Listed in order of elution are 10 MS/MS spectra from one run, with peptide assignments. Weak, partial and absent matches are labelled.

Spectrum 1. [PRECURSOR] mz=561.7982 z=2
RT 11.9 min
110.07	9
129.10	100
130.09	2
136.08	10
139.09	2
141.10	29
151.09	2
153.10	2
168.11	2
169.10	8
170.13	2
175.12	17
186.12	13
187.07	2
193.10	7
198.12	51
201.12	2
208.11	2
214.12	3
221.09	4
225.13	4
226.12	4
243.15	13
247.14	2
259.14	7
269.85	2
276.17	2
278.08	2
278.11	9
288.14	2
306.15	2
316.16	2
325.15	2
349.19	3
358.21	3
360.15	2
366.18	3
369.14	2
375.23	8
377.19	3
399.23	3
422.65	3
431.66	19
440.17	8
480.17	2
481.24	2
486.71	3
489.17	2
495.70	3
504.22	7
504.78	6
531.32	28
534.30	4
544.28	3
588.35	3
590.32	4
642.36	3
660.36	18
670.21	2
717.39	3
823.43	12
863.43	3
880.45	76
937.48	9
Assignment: [Carbamidomethyl]-GKGYEGVVTR, fair, 65%
Marked peaks: 136.08: imm. Y, 175.12: y1, 225.13: b2-H2O, 226.12: b2-NH3, 243.15: b2, 259.14: y2-NH3, 276.17: y2, 325.15: b6²⁺, 349.19: int(KGY), 358.21: y3-NH3, 366.18: b7-NH3²⁺, 375.23: y3, 504.78: y9²⁺, 531.32: y5, 642.36: y6-H2O, 660.36: y6, 823.43: y7, 863.43: y8-NH3, 880.45: y8

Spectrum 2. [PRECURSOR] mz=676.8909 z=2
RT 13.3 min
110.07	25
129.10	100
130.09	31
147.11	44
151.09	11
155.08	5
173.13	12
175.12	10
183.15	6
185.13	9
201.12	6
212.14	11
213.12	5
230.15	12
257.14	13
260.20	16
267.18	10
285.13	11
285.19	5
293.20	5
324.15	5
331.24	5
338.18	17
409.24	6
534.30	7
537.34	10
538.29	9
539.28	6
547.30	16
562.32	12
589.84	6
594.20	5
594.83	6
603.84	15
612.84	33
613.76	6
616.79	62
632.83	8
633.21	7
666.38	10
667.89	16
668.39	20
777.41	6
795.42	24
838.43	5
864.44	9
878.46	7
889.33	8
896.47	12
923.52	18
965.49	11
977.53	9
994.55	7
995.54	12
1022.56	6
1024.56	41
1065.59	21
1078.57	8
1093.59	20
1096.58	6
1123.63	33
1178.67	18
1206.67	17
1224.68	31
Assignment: KTVTKEEALAIK with a sodium ion in place of a proton (+21.982 Da); the site is not settled, good, 90%
Marked peaks: 129.10: y1-H2O, 130.09: y1-NH3, 147.11: y1, 173.13: int(TV-CO), 185.13: int(AL), 201.12: int(TV), 212.14: b2-H2O, 213.12: b2-NH3, 230.15: b2, 260.20: y2, 331.24: y3, 547.30: b10²⁺, 562.32: y10²⁺, 594.83: b11-H2O²⁺, 603.84: b11²⁺, 612.84: y11²⁺, 666.38: y6, 667.89: prec-H2O²⁺, 668.39: prec-NH3²⁺, 777.41: y7-H2O, 795.42: y7, 838.43: b7, 923.52: y8, 994.55: a9, 1022.56: b9, 1024.56: y9, 1065.59: a10, 1093.59: b10, 1123.63: y10, 1178.67: a11, 1206.67: b11, 1224.68: y11

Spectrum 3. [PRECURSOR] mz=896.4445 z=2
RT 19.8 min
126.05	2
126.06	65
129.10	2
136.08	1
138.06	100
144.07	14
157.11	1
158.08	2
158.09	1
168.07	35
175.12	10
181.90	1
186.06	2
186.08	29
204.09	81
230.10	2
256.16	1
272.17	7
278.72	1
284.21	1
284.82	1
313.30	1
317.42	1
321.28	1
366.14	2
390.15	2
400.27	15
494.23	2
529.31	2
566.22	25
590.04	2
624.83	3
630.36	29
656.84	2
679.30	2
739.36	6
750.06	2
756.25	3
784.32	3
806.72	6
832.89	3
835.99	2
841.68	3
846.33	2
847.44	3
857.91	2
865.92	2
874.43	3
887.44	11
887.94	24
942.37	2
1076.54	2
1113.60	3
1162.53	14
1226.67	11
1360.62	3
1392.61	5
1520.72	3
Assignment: KGENDLPGLTDTEKPR + a sodium ion in place of a proton (+21.982 Da) (site open), tentative, 40%
Marked peaks: 157.11: y1-H2O, 158.09: y1-NH3, 175.12: y1, 272.17: y2, 400.27: y3, 529.31: y4, 566.22: b5, 630.36: y5, 679.30: b6, 887.44: prec-H2O²⁺, 887.94: prec-NH3²⁺, 1162.53: b11, 1226.67: y11, 1392.61: b13, 1520.72: b14

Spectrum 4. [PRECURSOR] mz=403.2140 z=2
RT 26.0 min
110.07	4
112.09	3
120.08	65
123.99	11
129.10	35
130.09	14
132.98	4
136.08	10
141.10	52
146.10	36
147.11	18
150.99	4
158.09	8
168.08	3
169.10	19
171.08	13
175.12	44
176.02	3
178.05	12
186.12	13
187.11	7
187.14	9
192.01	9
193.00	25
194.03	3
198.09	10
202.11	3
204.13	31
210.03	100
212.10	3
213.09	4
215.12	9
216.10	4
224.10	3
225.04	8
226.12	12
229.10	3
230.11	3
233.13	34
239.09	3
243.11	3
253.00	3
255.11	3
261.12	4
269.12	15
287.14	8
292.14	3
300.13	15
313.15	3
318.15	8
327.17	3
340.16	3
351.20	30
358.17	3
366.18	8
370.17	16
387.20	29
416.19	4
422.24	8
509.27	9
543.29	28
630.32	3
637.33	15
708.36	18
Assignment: PAGASAFGK, firm, 99%
Marked peaks: 120.08: imm. F, 129.10: y1-H2O, 130.09: y1-NH3, 141.10: a2, 147.11: y1, 169.10: b2, 186.12: y2-H2O, 187.11: y2-NH3, 198.09: int(GAS-H2O), 204.13: y2, 212.10: int(ASA-H2O), 216.10: int(GAS), 226.12: b3, 230.11: int(ASA), 287.14: int(AGAS), 351.20: y3, 366.18: b5-H2O, 422.24: y4, 509.27: y5, 637.33: y7, 708.36: y8

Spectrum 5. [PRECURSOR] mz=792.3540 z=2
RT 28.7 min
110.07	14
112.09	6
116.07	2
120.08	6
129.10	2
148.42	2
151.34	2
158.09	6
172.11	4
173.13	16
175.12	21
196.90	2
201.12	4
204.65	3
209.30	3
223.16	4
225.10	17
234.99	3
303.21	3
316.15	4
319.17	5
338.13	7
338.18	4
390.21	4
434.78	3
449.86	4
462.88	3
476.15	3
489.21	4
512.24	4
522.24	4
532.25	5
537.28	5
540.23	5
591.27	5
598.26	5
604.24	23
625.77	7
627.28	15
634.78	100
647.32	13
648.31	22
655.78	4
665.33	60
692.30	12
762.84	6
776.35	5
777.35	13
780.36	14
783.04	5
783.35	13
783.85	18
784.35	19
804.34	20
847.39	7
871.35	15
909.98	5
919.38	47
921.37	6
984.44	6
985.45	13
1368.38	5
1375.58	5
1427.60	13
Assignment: SLDSHIEDQFASGR plus a sodium ion in place of a proton (+21.982 Da), site not determined, good, 90%
Marked peaks: 110.07: imm. H, 112.09: imm. R-NH3, 120.08: imm. F, 158.09: y1-NH3, 173.13: a2, 175.12: y1, 201.12: b2, 225.10: int(SH), 316.15: b3, 319.17: y3, 338.18: int(SHI), 390.21: y4, 489.21: int(SHIE[Cation:Na]), 512.24: a5, 537.28: y5, 540.23: b5, 591.27: y10²⁺, 625.77: y11-H2O²⁺, 634.78: y11²⁺, 647.32: y6-H2O, 648.31: y6-NH3, 665.33: y6, 692.30: y12²⁺, 780.36: y7, 783.35: prec-H2O²⁺, 783.85: prec-NH3²⁺, 784.35: prec-NH3²⁺ M+1, 804.34: b7, 919.38: b8

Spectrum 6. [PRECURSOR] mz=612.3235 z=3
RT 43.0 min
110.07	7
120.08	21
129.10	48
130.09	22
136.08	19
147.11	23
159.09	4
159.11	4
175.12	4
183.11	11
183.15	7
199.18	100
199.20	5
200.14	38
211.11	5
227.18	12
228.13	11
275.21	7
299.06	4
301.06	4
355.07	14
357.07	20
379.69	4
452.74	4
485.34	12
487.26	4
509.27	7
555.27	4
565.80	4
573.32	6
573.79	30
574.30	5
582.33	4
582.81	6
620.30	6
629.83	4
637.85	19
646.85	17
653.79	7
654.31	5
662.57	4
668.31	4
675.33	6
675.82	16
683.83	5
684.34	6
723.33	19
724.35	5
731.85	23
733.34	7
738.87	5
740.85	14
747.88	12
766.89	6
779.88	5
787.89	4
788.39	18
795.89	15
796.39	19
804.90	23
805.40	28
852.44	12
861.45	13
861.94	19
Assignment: IINSDEIQSVVNPIKK, carrying a calcium ion in place of two protons (+37.947 Da) at an undetermined site, tentative, 40%
Marked peaks: 129.10: y1-H2O, 130.09: y1-NH3, 147.11: y1, 199.18: a2, 227.18: b2, 275.21: y2, 485.34: y4, 637.85: y11-H2O²⁺, 646.85: y11²⁺, 738.87: y13-H2O²⁺, 747.88: y13²⁺, 795.89: y14-H2O²⁺, 796.39: y14-NH3²⁺, 804.90: y14²⁺, 805.40: y14²⁺ M+1, 852.44: y15-H2O²⁺, 861.45: y15²⁺, 861.94: y15²⁺ M+1

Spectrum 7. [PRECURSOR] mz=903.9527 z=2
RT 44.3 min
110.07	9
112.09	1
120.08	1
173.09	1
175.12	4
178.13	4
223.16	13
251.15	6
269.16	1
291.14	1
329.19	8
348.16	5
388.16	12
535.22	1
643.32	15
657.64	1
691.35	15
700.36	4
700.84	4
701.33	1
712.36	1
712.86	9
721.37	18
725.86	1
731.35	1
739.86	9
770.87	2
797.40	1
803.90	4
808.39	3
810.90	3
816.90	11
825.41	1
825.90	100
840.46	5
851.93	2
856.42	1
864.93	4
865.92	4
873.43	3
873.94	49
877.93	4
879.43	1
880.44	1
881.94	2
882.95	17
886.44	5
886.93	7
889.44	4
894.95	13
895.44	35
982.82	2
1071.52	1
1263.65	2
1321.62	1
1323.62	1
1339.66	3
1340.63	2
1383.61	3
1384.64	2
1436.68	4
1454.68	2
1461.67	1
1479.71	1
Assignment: HIDFALTSPFGGGRPGR and a sodium ion in place of a proton (+21.982 Da), position not fixed by the fragments, tentative, 40%
Marked peaks: 110.07: imm. H, 112.09: imm. R-NH3, 120.08: imm. F, 175.12: y1, 223.16: a2, 251.15: b2, 329.19: y3, 388.16: b3, 535.22: b4, 701.33: b6-H2O, 731.35: b14-NH3²⁺, 739.86: b14²⁺, 808.39: b16-NH3²⁺, 816.90: b16²⁺, 894.95: prec-H2O²⁺, 895.44: prec-NH3²⁺, 1071.52: y11-NH3

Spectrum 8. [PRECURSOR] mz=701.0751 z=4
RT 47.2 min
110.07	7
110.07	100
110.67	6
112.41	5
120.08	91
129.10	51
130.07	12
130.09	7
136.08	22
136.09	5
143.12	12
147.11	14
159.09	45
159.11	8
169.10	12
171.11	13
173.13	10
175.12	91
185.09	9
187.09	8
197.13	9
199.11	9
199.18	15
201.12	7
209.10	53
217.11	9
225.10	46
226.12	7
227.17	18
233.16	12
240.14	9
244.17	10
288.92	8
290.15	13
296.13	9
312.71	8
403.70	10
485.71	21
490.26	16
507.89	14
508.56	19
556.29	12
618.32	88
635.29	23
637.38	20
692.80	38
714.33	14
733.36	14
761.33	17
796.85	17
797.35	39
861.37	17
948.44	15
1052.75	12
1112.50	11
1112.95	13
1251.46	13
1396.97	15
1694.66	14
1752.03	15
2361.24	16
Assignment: IGIAHSPAWFEAHDLADSQDGASIDR and a sodium ion in place of a proton (+21.982 Da), position not fixed by the fragments, tentative, 40%
Marked peaks: 110.07: imm. H, 120.08: imm. F, 143.12: a2, 159.09: imm. W, 169.10: int(PA), 171.11: b2, 173.13: int(SI-CO), 175.12: y1, 185.09: int(SP), 201.12: int(SI), 209.10: int(AH), 225.10: int(HS), 290.15: y2, 296.13: int(AHS), 490.26: y4, 507.89: y14³⁺, 618.32: y6, 635.29: y12²⁺, 692.80: y13²⁺, 733.36: y7, 761.33: y14²⁺, 796.85: y15²⁺, 861.37: y16²⁺, 948.44: y9, 1112.50: b21-NH3²⁺

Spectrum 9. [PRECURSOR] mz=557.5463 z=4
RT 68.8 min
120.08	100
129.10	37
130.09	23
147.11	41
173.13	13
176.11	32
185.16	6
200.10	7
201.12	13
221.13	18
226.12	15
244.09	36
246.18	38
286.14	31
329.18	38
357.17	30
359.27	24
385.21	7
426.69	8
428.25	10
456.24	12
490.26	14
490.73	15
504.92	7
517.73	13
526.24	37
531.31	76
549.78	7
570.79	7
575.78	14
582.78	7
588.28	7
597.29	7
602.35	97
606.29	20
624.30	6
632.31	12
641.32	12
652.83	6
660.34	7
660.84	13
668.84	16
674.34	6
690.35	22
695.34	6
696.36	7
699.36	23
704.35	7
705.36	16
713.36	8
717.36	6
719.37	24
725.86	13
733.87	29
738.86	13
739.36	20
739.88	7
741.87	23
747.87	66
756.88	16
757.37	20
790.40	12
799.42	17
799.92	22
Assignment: no confident match

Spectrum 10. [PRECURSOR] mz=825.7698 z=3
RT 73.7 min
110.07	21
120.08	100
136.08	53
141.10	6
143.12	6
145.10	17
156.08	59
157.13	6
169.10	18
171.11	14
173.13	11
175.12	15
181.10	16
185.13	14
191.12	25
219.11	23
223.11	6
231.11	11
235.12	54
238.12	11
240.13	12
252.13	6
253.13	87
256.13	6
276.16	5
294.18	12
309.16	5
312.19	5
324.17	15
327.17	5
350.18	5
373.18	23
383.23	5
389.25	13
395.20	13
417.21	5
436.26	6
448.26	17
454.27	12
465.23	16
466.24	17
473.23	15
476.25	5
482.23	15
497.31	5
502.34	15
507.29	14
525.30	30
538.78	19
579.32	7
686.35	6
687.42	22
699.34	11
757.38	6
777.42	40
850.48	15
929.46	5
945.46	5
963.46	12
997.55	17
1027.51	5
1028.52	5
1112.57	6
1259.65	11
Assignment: FASGISMVTSLALAVSYPTLAAAPH, good, 90%
Marked peaks: 110.07: imm. H, 120.08: imm. F, 136.08: imm. Y, 141.10: int(AP-CO), 143.12: int(GI-CO), 156.08: y1, 157.13: int(LA-CO), 169.10: int(AP), 171.11: int(GI), 185.13: int(LA), 191.12: a2, 219.11: b2, 235.12: y2-H2O, 240.13: int(AAP), 253.13: y2, 294.18: int(PTL-H2O), 312.19: int(PTL), 324.17: y3, 383.23: int(PTLA), 395.20: y4, 448.26: a5, 454.27: int(PTLAA), 466.24: y5, 476.25: b5, 525.30: int(PTLAAA), 579.32: y6, 777.42: y8, 963.46: b10-H2O, 1027.51: y10, 1028.52: y10 M+1

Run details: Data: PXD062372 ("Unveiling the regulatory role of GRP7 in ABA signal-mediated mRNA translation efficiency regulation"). Sampled organism(s): Arabidopsis thaliana. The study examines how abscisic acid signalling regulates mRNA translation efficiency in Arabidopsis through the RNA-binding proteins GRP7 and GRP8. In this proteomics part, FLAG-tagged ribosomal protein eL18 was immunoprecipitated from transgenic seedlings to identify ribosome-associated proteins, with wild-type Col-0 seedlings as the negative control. Sample conditions: material: seedlings, 3 days old; strain: Col-0; genotype: pACTIN2::FLAG-eL18y transgenic; extract: anti-FLAG immunoprecipitate; method: in-gel digest, nanoLC-MS/MS Q Exactive. Proteolysis was carried out with trypsin. Acquired with HCD fragmentation.